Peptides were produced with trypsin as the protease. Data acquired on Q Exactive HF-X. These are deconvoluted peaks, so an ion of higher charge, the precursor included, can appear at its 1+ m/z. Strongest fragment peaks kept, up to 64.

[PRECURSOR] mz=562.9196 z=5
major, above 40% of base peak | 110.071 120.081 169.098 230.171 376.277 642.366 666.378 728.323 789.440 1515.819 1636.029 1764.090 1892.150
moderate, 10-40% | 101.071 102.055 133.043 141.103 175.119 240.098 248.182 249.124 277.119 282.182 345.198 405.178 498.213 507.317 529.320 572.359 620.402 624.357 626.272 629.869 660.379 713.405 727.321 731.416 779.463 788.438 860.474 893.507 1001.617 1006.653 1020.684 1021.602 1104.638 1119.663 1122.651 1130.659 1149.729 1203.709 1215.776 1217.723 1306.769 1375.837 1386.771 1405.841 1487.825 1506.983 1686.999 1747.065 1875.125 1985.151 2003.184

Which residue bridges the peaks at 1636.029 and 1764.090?
The observed gap, 128.061, agrees with the residue mass of glutamine (Q), 128.059.

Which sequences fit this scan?
FEQLC[+57.0215]LQQQEK[+229.1629]ESSLK[+229.1629]K[+229.1629]
Estimated confidence: 99%

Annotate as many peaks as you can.
376.277 is y1, 1020.684 is y5, 1149.729 is y6, 1506.983 is y7, 1636.029 is y8, 1764.090 is y9, 1892.150 is y10, 1203.709 is y14++, 277.119 is b2, 405.178 is b3, 1747.065 is y9-NH3, 1875.125 is y10-NH3, 2003.184 is y11-NH3, 249.124 is a2, 101.071 is Imm-Q, 102.055 is Imm-E, 120.081 is Imm-F, 133.043 is Imm-C(cam), 230.171 is whole tag

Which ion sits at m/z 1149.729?
At m/z 1149.729: y6, corresponding to the last 6 residues (ESSLKK), charge 1+.